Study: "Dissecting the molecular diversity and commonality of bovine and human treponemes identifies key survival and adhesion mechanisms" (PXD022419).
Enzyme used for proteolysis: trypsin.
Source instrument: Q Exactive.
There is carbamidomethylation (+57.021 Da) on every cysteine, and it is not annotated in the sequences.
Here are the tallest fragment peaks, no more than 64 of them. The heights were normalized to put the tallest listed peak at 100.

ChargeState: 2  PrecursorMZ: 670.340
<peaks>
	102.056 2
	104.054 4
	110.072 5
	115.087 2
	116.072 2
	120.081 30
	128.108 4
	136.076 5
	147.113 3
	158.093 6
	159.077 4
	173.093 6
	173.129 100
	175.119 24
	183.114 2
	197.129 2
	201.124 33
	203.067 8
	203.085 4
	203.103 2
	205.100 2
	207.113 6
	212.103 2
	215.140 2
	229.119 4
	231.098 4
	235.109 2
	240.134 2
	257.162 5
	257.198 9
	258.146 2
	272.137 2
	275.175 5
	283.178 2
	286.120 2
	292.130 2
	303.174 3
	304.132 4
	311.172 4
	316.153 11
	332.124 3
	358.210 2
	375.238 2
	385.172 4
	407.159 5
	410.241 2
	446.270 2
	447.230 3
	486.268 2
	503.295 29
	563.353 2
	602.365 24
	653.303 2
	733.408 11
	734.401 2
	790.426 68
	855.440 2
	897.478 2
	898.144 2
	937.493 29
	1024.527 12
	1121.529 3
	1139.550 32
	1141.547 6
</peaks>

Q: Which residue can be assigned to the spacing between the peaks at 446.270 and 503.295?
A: The two peaks differ by 57.025; this matches glycine (G), residue mass 57.021.

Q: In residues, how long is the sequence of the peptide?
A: Number of residues: 13.

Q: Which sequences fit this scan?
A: SLDSFGMVGATVR
Estimated confidence: almost certain

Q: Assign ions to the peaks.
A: 175.119 y1; 375.238 y3; 446.270 y4; 503.295 y5; 602.365 y6; 733.408 y7; 790.426 y8; 937.493 y9; 1024.527 y10; 1139.550 y11; 201.124 b2; 316.153 b3; 158.093 y1-17; 257.162 y2-17; 358.210 y3-17; 486.268 y5-17; 1121.529 y11-18; 183.114 b2-18; 385.172 b4-18; 173.129 a2; 173.093 int(AT); 203.067 int(DS); 207.113 int(SF-28); 229.119 int(LD); 235.109 int(SF); 292.130 int(SFG); 407.159 int(DSFG); 104.054 imm. M; 120.081 imm. F

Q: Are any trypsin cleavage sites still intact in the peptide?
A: None present.

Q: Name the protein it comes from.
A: Holliday junction branch migration complex subunit RuvA (ruvA, A0A0B7GU66, Treponema phagedenis), residues 34 to 46.

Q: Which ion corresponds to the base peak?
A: The ion a2 accounts for m/z 173.129: the first 2 residues (SL), charge 1+, minus CO.